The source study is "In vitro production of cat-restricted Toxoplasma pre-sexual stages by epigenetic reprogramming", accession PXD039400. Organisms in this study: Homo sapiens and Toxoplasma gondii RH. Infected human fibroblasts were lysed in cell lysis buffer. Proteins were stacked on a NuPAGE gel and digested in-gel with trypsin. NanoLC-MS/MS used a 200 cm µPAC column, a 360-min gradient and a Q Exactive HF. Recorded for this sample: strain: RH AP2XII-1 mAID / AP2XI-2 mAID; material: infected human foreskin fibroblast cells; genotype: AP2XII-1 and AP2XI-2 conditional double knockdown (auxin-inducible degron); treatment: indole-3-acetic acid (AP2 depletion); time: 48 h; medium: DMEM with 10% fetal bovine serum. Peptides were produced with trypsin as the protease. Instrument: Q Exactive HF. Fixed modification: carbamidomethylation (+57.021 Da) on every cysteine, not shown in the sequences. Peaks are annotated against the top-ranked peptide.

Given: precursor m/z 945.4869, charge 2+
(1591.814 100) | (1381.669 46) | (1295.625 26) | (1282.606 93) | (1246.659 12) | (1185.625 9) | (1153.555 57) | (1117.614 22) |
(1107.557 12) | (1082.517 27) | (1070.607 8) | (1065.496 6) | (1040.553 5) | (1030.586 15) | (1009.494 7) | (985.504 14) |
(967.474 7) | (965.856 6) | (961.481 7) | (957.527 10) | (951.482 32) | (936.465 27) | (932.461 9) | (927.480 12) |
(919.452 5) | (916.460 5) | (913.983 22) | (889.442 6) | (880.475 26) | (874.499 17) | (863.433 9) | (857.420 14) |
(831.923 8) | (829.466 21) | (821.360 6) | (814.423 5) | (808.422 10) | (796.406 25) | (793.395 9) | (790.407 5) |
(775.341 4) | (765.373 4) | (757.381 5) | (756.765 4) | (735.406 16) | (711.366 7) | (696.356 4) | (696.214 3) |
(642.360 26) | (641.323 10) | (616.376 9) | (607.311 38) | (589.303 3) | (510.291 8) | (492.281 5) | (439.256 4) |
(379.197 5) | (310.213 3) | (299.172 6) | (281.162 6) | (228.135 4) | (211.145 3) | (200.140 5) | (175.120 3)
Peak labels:
y5	607.31
y6	735.41
y8	951.48
y9	1082.52
y10	1153.56
y11	1282.61
y12	1381.67
y14	1591.81
y14 2+	796.41
y15 2+	831.92
b2	228.14
b3	299.17
y5-H2O	589.30
y9-NH3	1065.50
b3-H2O	281.16
b4-NH3	379.20
b5-NH3	492.28
b10-NH3	1009.49
b16-H2O 2+	863.43
a2	200.14
int(PL)	211.15
int(PLV)	310.21
int(PLVE)	439.26
int(PLVEA)	510.29
Call: QVAPLVEAMSEKPEYAK (secure)
Modified residues: none | Error: -0.6 ppm | Explained intensity: 55% | Source protein: Thioredoxin (BN1205_013920, A0A0F7UN03) | Position in protein: 36-52 | Precursor neutral mass: 1888.959 Da | Order not shown by the fragments: Q1-V2, P4-L5, S10-E11, P13-K17